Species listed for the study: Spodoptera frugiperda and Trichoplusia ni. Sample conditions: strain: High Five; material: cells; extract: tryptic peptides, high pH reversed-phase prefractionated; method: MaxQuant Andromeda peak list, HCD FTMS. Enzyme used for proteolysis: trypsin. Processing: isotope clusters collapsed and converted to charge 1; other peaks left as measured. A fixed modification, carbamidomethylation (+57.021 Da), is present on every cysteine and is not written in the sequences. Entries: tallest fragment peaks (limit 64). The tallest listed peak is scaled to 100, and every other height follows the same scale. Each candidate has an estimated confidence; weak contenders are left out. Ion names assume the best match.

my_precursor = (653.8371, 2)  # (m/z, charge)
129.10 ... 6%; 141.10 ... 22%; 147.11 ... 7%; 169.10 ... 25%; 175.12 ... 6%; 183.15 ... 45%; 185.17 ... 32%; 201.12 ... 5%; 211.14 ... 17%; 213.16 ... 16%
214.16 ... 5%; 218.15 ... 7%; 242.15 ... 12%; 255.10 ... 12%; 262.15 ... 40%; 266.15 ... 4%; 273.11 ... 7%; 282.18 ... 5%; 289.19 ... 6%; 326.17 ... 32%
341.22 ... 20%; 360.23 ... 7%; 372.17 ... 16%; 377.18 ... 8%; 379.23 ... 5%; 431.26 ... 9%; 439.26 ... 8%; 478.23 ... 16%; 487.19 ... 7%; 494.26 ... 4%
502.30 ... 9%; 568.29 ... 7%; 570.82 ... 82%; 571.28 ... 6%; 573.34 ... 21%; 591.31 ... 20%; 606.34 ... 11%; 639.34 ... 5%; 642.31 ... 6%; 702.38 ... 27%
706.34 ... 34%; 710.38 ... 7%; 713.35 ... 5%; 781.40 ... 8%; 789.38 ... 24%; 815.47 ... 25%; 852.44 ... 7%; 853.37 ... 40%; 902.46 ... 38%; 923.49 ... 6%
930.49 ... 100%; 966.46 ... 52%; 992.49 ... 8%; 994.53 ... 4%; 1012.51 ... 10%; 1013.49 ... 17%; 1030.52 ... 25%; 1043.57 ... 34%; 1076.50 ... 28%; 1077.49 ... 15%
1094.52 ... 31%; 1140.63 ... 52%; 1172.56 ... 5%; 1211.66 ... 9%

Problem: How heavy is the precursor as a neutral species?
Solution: That works out to 1305.660 Da: (m/z − 1.00728) × 2.

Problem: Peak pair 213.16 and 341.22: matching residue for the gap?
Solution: Gap of 128.06 observed, consistent with residue mass 128.06 for glutamine (Q).

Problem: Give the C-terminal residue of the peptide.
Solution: Residue: arginine (R).

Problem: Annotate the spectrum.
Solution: 175.12 y(1)+ +R, 262.15 y(2)+ +S, 377.18 y(3)+ +D, 478.23 y(4)+ +T, 591.31 y(5)+ +L, 706.34 y(6)+ +D, 853.37 y(7)+ +M[Oxidation], 966.46 y(8)+ +L, 1094.52 y(9)+ +Q, 213.16 b(2)+ +VL, 341.22 b(3)+ +Q, 930.49 b(8)+, 789.38 y(7)-CH4SO+, 902.46 y(8)-CH4SO+, 1030.52 y(9)-CH4SO+, 1076.50 y(9)-H2O+, 1077.49 y(9)-NH3+, 185.17 a(2)+

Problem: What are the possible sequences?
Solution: VLQLM[Oxidation]DLTDSR [0.99]

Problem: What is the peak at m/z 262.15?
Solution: That peak, m/z 262.15, is y(2)+: the last 2 residues (SR), charge 1+.

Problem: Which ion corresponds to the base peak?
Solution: m/z 930.49 represents b(8)+, namely the first 8 residues (VLQLMDLT), charge 1+.